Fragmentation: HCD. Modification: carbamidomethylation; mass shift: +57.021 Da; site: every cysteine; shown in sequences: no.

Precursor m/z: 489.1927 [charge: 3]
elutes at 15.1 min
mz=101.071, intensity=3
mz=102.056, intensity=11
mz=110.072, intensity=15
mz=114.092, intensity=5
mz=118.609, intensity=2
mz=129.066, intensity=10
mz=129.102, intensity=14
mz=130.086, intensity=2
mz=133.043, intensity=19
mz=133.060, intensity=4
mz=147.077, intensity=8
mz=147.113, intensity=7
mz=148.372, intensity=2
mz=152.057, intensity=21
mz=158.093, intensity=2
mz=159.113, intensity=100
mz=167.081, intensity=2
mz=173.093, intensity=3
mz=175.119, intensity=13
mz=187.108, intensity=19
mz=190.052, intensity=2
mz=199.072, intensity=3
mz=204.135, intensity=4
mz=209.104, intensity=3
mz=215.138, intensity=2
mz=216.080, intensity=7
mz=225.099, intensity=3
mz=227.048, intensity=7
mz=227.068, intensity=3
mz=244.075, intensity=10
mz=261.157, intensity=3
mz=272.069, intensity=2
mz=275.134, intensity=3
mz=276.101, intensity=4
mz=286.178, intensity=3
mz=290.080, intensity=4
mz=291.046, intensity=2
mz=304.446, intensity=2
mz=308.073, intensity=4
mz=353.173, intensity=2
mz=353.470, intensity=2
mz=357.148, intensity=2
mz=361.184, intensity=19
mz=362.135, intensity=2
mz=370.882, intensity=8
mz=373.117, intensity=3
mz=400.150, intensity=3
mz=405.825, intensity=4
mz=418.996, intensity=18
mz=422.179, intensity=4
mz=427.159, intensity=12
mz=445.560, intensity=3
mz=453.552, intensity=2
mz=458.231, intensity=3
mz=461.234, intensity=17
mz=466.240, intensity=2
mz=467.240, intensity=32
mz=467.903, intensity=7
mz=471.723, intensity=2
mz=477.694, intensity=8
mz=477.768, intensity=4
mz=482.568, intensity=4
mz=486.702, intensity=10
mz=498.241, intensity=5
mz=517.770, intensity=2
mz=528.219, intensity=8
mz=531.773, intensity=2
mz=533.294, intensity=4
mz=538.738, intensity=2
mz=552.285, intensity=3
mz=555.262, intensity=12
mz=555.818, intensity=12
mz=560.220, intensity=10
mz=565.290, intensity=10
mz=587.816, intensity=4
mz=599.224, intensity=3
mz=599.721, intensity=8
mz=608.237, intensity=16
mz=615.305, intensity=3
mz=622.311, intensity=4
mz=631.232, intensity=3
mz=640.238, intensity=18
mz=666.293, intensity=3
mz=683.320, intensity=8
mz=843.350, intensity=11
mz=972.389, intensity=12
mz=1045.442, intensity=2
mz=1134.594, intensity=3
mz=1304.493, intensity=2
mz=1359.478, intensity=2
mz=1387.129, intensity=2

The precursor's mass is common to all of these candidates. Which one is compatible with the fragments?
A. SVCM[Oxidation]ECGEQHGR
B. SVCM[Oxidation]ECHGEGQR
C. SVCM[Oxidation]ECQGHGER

Answer C: SVCM[Oxidation]ECQGHGER.

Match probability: 99%
Annotation:
m/z 101.071: Imm-Q
m/z 102.056: Imm-E
m/z 110.072: Imm-H
m/z 133.043: Imm-C(cam)
m/z 158.093: y1-NH3
m/z 159.113: a2
m/z 175.119: y1
m/z 187.108: b2
m/z 361.184: y3
m/z 422.179: y7++
m/z 427.159: y10+++
m/z 477.694: y8-H2O++
m/z 486.702: y8++
m/z 498.241: y4
m/z 528.219: y9-CH4SO++
m/z 555.262: y5
m/z 560.220: y9++
m/z 608.237: y10-CH4SO++
m/z 631.232: y10-H2O++
m/z 640.238: y10++
m/z 666.293: y6-NH3
m/z 683.320: y6
m/z 843.350: y7
m/z 972.389: y8